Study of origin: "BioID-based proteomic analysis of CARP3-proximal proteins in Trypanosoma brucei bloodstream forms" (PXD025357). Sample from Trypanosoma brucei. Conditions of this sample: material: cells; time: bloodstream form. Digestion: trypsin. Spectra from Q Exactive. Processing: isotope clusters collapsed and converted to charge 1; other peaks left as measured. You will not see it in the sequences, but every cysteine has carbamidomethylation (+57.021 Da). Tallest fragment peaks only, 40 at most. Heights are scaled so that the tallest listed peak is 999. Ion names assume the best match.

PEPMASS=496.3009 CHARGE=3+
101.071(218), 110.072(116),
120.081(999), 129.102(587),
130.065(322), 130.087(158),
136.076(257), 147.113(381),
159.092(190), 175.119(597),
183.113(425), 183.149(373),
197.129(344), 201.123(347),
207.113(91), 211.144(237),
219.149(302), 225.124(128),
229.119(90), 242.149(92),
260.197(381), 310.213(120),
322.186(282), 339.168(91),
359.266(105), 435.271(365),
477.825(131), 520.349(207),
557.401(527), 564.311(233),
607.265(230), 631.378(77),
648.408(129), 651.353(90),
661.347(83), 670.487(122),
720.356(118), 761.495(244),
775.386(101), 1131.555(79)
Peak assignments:
147.113 y_1 +K
260.197 y_2 +L
359.266 y_3 +V
557.401 y_5 +VV
670.487 y_6 +I
720.356 b_6
129.102 y_1-H2O
130.087 y_1-NH3
207.113 a_2
310.213 PIV internal
120.081 immonium F
First choice: SFKEDIPIVVVLK, 99%
Chemical formula: C71H119N15O19 | Calculated monoisotopic mass: 1485.8807 Da | Precursor mass error: +0.1 ppm | Matched intensity: 36% | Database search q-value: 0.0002 | Source protein: DNA-directed RNA polymerase subunit beta (TB927.1.540, Q4GZE8) | Location: 225-237 | Taxon: Trypanosoma brucei | Precursor neutral mass: 1485.881 Da